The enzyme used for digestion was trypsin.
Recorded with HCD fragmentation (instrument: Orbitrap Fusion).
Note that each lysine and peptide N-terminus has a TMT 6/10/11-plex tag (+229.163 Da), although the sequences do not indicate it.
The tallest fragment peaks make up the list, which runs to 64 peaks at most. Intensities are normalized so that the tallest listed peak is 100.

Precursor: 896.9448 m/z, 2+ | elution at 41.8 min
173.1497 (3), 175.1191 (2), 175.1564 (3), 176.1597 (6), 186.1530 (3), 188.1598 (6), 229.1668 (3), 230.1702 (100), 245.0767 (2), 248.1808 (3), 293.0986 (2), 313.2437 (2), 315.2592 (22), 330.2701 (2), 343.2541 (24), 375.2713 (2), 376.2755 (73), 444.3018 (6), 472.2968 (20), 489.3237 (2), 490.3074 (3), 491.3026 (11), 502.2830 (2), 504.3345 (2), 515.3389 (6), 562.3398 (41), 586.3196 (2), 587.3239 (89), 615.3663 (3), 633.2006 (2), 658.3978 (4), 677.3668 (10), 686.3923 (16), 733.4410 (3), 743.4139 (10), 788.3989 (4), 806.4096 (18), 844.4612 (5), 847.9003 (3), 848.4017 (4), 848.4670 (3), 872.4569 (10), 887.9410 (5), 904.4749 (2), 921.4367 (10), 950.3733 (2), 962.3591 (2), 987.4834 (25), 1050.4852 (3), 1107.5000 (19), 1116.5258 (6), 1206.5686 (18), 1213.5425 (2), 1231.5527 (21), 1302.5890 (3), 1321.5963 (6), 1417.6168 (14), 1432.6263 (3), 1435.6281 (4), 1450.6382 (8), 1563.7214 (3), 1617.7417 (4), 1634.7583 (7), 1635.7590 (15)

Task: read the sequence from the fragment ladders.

Taking the precursor at m/z 896.9448 with its charge of 2+, we get a neutral mass of 1791.875 Da.

From a start of water plus a proton (19.018), the y ions read from the C-terminal end:
y1 376.2755: +357.2577 = K(+229.16)
y2 491.3026: +115.0271 = D
y3 562.3398: +71.0372 = A
y4 677.3668: +115.0270 = D
y5 806.4096: +129.0428 = E
y6 921.4367: +115.0271 = D
y7 1050.4852: +129.0485 = E
y8 1107.5000: +57.0148 = G
y9 1206.5686: +99.0686 = V
y10 1321.5963: +115.0277 = D
y11 1450.6382: +129.0419 = E
MH+ exceeds the last y ion by 342.24, corresponding to L/I with the terminal +229.16

b ions in order from the N-terminus, measured from a proton (1.007):
b1 343.2541: +342.2468 = L/I with the terminal +229.16
b2 472.2968: +129.0427 = E
b3 587.3239: +115.0271 = D
b4 686.3923: +99.0684 = V
b5 743.4139: +57.0216 = G
b6 872.4569: +129.0430 = E
b7 987.4834: +115.0265 = D
b8 1116.5258: +129.0424 = E
b9 1231.5527: +115.0269 = D
b10 1302.5890: +71.0363 = A
b11 1417.6168: +115.0278 = D
Last b ion to MH+ minus water: 357.25 = K(+229.16)

It matches IEDVGEDEDADK, which is 1791.878 Da by calculation. These steps cannot tell L from I.

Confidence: firm, 99%
Ion assignments: tag ion = 230.17, int. ED = 245.08, a1+ = 315.26, b1+ = 343.25, y1+ = 376.28, a2+ = 444.30, b2+ = 472.30, y2+ = 491.30, y3+ = 562.34, b3+ = 587.32, a4+ = 658.40, y4+ = 677.37, b4+ = 686.39, b5+ = 743.41, y5-H2O+ = 788.40, y5+ = 806.41, a6+ = 844.46, b6+ = 872.46, precursor-H2O++ = 887.94, y6+ = 921.44, b7+ = 987.48, y7+ = 1050.49, y8+ = 1107.50, b8+ = 1116.53, y9+ = 1206.57, b9-H2O+ = 1213.54, b9+ = 1231.55, b10+ = 1302.59, y10+ = 1321.60, b11+ = 1417.62, y11-H2O+ = 1432.63, y11+ = 1450.64